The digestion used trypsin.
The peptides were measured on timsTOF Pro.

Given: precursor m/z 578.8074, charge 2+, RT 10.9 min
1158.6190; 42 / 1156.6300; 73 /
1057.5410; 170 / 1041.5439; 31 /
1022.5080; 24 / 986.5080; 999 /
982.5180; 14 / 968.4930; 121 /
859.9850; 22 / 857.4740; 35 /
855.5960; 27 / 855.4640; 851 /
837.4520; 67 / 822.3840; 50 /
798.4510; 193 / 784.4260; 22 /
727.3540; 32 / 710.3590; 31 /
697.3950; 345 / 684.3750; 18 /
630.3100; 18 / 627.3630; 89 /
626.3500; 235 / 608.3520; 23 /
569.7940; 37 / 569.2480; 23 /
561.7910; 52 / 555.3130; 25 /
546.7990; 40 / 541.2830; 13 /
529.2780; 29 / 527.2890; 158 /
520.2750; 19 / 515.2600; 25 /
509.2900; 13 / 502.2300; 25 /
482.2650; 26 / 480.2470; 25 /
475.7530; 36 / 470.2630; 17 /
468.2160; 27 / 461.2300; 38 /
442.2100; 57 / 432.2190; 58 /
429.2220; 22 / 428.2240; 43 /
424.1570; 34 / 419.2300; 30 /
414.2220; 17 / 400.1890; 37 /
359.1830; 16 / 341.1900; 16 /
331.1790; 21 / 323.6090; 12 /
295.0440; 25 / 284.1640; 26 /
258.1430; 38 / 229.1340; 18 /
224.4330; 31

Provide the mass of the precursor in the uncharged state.
Applying (m/z − 1.00728) × 2 yields 1155.600 Da.

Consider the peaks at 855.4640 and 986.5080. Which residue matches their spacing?
The residue matching the gap of 131.0440 is methionine (M), residue mass 131.0405.

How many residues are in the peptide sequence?
The peptide is 12 residues long.

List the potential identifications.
{"VAMGTAVVSGHK": "very strong"}

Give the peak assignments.
- 341.1900: y3
- 419.2300: y9-H2O++
- 428.2240: y4
- 442.2100: b5-H2O
- 509.2900: y5-H2O
- 520.2750: y11-H2O++
- 527.2890: y5
- 529.2780: y11++
- 608.3520: y6-H2O
- 626.3500: y6
- 697.3950: y7
- 798.4510: y8
- 837.4520: y9-H2O
- 855.4640: y9
- 968.4930: y10-H2O
- 986.5080: y10
- 1057.5410: y11

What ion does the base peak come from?
That's y10 at m/z 986.5080, in other words the last 10 residues (MGTAVVSGHK), charge 1+.

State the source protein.
Cytidine deaminase (PDIGIT_LOCUS5127, A0A9W4U9E8), residues 90 to 101.